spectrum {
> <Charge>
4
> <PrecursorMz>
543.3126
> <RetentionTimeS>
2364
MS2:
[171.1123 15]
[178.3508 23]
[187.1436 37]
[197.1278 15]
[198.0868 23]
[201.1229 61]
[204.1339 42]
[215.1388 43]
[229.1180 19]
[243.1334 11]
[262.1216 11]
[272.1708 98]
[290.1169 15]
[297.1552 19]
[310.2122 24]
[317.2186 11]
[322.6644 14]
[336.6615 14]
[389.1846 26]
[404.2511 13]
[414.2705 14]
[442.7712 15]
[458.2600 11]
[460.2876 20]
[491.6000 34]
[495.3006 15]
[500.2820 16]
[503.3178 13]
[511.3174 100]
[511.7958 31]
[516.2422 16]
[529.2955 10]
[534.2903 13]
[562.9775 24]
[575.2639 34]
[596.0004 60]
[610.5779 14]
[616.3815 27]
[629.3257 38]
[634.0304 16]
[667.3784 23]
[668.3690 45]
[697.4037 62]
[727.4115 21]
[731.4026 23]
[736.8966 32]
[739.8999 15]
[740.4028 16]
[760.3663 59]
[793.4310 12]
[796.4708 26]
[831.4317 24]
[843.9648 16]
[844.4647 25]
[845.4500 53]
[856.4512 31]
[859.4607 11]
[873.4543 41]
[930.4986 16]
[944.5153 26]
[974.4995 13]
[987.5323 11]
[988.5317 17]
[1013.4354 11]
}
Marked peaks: b(2) 171.1123 | y(2) 272.1708 | VPL internal 310.2122 | y(7)++ 442.7712 | y(13)+++ 491.6000 | y(14)+++ 529.2955 | y(15)+++ 562.9775 | y(16)+++ 596.0004 | y(18)+++ 667.3784 | y(12)++ 668.3690 | y(13)++ 736.8966 | y(14)++ 793.4310 | y(15)++ 843.9648 | y(15)++ isotope 844.4647
Leading candidate: GLTLVTIHGAGHEVPLFRPR (good)
Theoretical neutral mass: 2169.2171 Da
Precursor mass error: +1.9 ppm
Cleavages seen: 8 of 19
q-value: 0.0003
Neutral mass: 2169.221 Da
Residues the ladder does not order: G1-L2, T3-L4, G9-E13, V14-R18, P19-R20

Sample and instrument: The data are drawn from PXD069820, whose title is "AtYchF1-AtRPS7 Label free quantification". Biological source: Arabidopsis thaliana. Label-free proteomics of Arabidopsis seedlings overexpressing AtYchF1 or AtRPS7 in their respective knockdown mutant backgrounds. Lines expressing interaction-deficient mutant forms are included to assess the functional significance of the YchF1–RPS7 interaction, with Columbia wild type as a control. Conditions of this sample: material: whole seedlings; time: 11 days old. Digestion of the proteins employed trypsin. Acquisition details: instrument Orbitrap Fusion Lumos, fragmentation HCD.